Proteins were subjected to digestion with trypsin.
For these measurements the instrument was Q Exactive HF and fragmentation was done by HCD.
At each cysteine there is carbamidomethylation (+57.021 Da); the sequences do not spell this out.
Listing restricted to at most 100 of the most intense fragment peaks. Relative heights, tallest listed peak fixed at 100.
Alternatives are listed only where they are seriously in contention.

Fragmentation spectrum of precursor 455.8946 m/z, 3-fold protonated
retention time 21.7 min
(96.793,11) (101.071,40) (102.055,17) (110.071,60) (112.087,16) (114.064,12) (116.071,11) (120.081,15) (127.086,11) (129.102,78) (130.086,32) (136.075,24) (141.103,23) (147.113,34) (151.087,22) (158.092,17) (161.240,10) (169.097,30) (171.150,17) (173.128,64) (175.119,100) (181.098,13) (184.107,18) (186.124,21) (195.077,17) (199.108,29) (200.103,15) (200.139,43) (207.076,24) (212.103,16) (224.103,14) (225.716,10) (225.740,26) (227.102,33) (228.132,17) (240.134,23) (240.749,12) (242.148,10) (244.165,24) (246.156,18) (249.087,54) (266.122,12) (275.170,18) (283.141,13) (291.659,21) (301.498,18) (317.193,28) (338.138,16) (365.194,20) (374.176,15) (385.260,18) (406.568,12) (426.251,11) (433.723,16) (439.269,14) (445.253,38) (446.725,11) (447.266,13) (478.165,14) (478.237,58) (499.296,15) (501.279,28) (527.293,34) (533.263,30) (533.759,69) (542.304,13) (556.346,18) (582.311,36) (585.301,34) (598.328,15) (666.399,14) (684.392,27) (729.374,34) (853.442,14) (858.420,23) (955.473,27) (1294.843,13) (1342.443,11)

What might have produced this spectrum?
NPAQPEFHQAAR
Confidence in the match: very high, 99%

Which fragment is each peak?
imm. Q = 101.071; imm. E = 102.055; imm. H = 110.071; imm. R-NH3 = 112.087; imm. F = 120.081; y1-NH3 = 158.092; y1 = 175.119; a2 = 184.107; b2-NH3 = 195.077; b2 = 212.103; y2 = 246.156; b3 = 283.141; y5^2+ = 291.659; y3 = 317.193; y6^2+ = 365.194; y4 = 445.253; y8^2+ = 478.237; y9-H2O^2+ = 533.263; y9-NH3^2+ = 533.759; y5 = 582.311; y6 = 729.374; y7 = 858.420; y8 = 955.473

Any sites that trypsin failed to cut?
The peptide contains none.

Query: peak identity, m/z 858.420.
The m/z 858.420 peak is y7, meaning the last 7 residues (EFHQAAR), charge 1+.

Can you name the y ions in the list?
y1, y2, y3, y4, y5, y6, y7 and y8.